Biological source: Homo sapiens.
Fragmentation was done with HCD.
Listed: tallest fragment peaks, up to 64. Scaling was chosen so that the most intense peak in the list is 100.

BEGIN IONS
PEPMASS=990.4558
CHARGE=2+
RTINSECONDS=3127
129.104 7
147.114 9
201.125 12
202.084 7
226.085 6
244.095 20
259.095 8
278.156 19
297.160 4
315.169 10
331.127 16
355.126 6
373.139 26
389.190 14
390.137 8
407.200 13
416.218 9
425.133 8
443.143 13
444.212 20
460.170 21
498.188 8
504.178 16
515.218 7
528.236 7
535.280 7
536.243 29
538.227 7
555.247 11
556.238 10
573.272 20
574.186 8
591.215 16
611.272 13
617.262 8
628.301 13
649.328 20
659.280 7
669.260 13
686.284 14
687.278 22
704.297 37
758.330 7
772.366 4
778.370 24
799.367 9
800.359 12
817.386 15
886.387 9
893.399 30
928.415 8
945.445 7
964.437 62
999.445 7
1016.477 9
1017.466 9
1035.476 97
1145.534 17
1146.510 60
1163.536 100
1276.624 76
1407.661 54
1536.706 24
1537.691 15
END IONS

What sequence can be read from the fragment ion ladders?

With m/z 990.4558 and charge 2+, the precursor has a neutral mass of 1978.897 Da.

The y series is read from the C-terminus and starts from water plus a proton (19.018):
y1 147.114: +128.096 = K
y2 278.156: +131.042 = M
y3 407.200: +129.044 = E
y4 536.243: +129.043 = E
y5 649.328: +113.085 = L/I
y6 778.370: +129.042 = E
y7 893.399: +115.029 = D
y8 964.437: +71.038 = A
y9 1035.476: +71.039 = A
y10 1163.536: +128.060 = Q
y11 1276.624: +113.088 = L/I
y12 1407.661: +131.037 = M
y13 1536.706: +129.045 = E
MH+ exceeds the last y ion by 443.20, corresponding to residues left unassigned

b series (read from the N-terminus; start 1.007, a proton):
b2 201.125: +200.118 = maybe L/I + S, or T + V; order not shown
b3 315.169: +114.044 = N
b4 444.212: +129.043 = E
b6 704.297: +260.085 = maybe E + M; order not shown
b7 817.386: +113.089 = L/I
b8 945.445: +128.059 = Q
b9 1016.477: +71.032 = A

That gives <gap 200.118>NEEMLQAADELEEMK; these steps do not settle the rest. Each L may be isoleucine.

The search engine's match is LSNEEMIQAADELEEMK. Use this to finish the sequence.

LS accounts for the 200.118 gap (calc. 200.116).
The whole peptide comes to 1978.886 Da, against 1978.897 measured.

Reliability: confident, 99%
What each peak is:
129.104 → y1-H2O
147.114 → y1
201.125 → b2
202.084 → internal-SN
226.085 → internal-NE-H2O
244.095 → internal-NE
259.095 → internal-EE
278.156 → y2
297.160 → b3-H2O
315.169 → b3
331.127 → internal-SNE
355.126 → internal-NEE-H2O
373.139 → internal-NEE
389.190 → y3-H2O
390.137 → internal-EEM
407.200 → y3
416.218 → a4
444.212 → b4
460.170 → internal-SNEE
504.178 → internal-NEEM
536.243 → y4
555.247 → b5-H2O
649.328 → y5
686.284 → b6-H2O
687.278 → b6-NH3
704.297 → b6
778.370 → y6
799.367 → b7-H2O
800.359 → b7-NH3
817.386 → b7
893.399 → y7
928.415 → b8-NH3
945.445 → b8
964.437 → y8
999.445 → b9-NH3
1016.477 → b9
1017.466 → y9-H2O
1035.476 → y9
1145.534 → y10-H2O
1146.510 → y10-NH3
1163.536 → y10
1276.624 → y11
1407.661 → y12
1536.706 → y13